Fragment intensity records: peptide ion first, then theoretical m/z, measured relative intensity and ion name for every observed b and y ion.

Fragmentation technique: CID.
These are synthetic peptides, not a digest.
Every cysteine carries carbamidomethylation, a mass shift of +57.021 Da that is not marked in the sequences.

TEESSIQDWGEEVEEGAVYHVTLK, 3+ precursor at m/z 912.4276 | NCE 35
1295.085,1 b23^2+
1262.517,1 b11
1253.093,61 y22^2+
1245.647,7 y11
1188.571,61 y21^2+
1145.055,41 y20^2+
1116.605,2 y10
1101.539,37 y19^2+
1076.453,3 b9
1044.997,100 y18^2+
987.562,4 y9
980.968,52 y17^2+
930.541,1 y8
923.455,22 y16^2+
890.374,10 b8
859.504,4 y7
830.415,35 y15^2+
801.904,4 y14^2+
775.347,4 b7
760.435,6 y6
737.383,4 y13^2+
647.288,6 b6
597.372,2 y5
534.204,2 b5
494.285,1 y9^2+
447.172,3 b4
430.255,2 y7^2+
361.245,2 y3
360.140,5 b3

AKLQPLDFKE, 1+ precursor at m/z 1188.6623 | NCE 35
1117.625,2 y9
1041.609,100 b9
989.530,19 y8
913.514,35 b8
876.446,3 y7
766.446,52 b7
748.388,75 y6
651.335,9 y5
538.335,4 b5
441.282,3 b4
423.224,3 y3

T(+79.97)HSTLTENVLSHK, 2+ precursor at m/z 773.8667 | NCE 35
1400.621,8 b12
1263.562,5 b11
1228.653,100 y11
1176.530,35 b10
1141.621,53 y10
1063.446,14 b9
1040.573,33 y9
964.377,6 b8
927.489,97 y8
850.334,16 b7
826.442,26 y7
721.292,31 b6
700.814,59 b12^2+
697.399,57 y6
683.360,96 y12^2+
632.284,5 b11^2+
620.244,23 b5
614.830,20 y11^2+
583.356,21 y5
571.314,11 y10^2+
532.226,10 b9^2+
520.790,6 y9^2+
507.160,14 b4
484.288,39 y4
482.692,3 b8^2+
464.248,2 y8^2+
425.671,2 b7^2+
413.725,2 y7^2+
406.112,14 b3
371.204,60 y3
361.149,2 b6^2+
349.203,1 y6^2+
319.080,45 b2
284.172,11 y2

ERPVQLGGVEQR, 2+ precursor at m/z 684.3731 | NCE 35
1193.627,8 b11
1082.595,53 y10
1065.569,48 b10
936.526,10 b9
886.474,8 y8
837.458,2 b8
780.436,3 b7
758.416,10 y7
723.415,3 b6
645.331,13 y6
619.852,100 y11^2+
610.331,7 b5
588.310,3 y5
541.801,7 y10^2+
533.288,2 b10^2+
482.272,2 b4
303.178,30 y2
286.151,15 b2

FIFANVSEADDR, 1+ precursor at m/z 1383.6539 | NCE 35
1236.585,22 y11
1209.542,63 b11
1123.501,55 y10
1094.515,14 b10
979.488,24 b9
976.433,60 y9
908.451,19 b8
905.396,38 y8
791.353,51 y7
779.409,12 b7
692.285,100 y6
605.253,16 y5
593.308,16 b5
479.265,7 b4
476.210,77 y4
408.228,3 b3
405.173,9 y3

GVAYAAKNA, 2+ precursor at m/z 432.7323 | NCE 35
775.410,7 b8
708.367,34 y7
661.367,37 b7
637.330,67 y6
533.272,27 b6
474.267,88 y5
462.235,28 b5
404.222,14 y8^2+
403.230,100 y4
391.198,40 b4
388.208,30 b8^2+
354.687,44 y7^2+
332.193,23 y3
331.187,7 b7^2+
319.169,9 y6^2+
228.134,29 b3
204.098,13 y2
157.097,22 b2